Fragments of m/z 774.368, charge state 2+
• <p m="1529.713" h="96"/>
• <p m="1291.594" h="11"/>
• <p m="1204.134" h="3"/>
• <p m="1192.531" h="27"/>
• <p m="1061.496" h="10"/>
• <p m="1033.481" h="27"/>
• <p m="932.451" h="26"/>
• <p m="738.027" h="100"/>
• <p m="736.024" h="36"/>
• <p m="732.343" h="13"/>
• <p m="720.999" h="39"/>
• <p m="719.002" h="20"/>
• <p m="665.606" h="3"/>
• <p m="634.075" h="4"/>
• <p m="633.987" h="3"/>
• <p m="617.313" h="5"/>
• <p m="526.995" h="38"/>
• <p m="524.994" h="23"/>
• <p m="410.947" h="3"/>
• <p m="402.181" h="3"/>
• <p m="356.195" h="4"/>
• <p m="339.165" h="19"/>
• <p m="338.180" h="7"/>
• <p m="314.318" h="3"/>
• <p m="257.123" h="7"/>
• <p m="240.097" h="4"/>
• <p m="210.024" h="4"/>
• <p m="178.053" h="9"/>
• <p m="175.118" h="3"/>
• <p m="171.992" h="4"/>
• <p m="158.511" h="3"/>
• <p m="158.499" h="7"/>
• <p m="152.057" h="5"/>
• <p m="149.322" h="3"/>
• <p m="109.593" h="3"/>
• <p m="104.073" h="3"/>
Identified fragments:
175.118	y(1)
617.313	y(5)
732.343	y(6)
932.451	y(8)
1061.496	y(9)
1192.531	y(10)
1291.594	y(11)
257.123	b(2)
356.195	b(3)
240.097	b(2)-NH3
338.180	b(3)-H2O
339.165	b(3)-NH3
Top candidate: QQVMESLDQAGWR
How sure: 99%
Mods: none; Molecular formula: C65H102N20O22S; Explained intensity: 23%; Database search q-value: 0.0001; Order not shown by the fragments: S6-L7, Q9-W12

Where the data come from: Biological source: Escherichia coli. Enzyme used for proteolysis: trypsin. Spectra were acquired on Q Exactive Plus. Multiply charged fragments may be listed at their singly charged m/z, since the data were charge-deconvoluted.